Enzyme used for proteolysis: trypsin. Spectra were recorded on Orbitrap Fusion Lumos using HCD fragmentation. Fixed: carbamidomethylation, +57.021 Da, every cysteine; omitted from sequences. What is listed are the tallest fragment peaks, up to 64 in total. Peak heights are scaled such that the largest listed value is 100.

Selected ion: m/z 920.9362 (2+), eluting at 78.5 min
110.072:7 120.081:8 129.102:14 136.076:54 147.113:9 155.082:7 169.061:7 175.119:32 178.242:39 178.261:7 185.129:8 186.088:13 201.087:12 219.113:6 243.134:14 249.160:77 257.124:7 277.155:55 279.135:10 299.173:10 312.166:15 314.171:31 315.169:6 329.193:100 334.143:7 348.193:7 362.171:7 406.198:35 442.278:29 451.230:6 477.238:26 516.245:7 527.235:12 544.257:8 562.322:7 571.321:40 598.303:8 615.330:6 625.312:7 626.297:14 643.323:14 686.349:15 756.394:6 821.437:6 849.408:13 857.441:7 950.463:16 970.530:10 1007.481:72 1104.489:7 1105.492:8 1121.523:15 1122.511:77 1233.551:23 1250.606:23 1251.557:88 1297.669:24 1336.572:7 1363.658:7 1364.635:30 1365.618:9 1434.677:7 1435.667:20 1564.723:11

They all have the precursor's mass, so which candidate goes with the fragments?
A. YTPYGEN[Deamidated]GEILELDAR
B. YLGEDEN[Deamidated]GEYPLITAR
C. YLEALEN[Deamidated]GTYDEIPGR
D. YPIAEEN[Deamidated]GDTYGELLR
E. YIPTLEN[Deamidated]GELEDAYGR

It is C, YLEALEN[Deamidated]GTYDEIPGR. Matches (b and y ions) = 2 for A, 3 for B, 16 for C, 1 for D and 3 for E.

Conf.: near certain
Annotation: Imm-Y (136.076) | internal PG (155.082) | y1 (175.119) | internal AL (185.129) | internal EA (201.087) | internal LE (243.134) | a2 (249.160) | b2 (277.155) | y3-NH3 (312.166) | internal LEA (314.171) | y3 (329.193) | b3 (406.198) | y4 (442.278) | b4 (477.238) | y5 (571.321) | y6 (686.349) | y7 (849.408) | y8 (950.463) | y9 (1007.481) | y10-H2O (1104.489) | y10-NH3 (1105.492) | y10 (1122.511) | y11-H2O (1233.551) | y11 (1251.557) | y12 (1364.635) | y13 (1435.667) | y14 (1564.723)